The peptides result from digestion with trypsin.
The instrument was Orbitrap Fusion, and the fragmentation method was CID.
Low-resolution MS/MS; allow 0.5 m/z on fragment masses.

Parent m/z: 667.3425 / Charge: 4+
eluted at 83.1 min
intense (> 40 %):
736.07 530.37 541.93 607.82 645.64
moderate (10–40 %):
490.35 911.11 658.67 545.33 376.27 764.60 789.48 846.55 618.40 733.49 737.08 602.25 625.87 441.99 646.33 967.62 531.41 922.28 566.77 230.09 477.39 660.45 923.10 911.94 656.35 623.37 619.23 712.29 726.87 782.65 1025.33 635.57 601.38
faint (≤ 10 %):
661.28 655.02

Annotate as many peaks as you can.
y(1) 376.27; b(8)^2 441.99; b(9)^2 477.39; y(2) 490.35; b(10)^2 541.93; y(3)-NH3 601.38; y(3) 618.40; b(12)^2 625.87; b(13)-H2O^2 660.45; b(6) 712.29; y(4) 733.49; b(15)^2 782.65; y(5) 846.55; b(17)^2 911.11; b(18)^2 967.62; b(19)^2 1025.33

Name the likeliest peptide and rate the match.
[TMT6plex]-SGGSGHAVAEPASPEQELDQNK[TMT6plex]
Confidence in the match: confident, 99%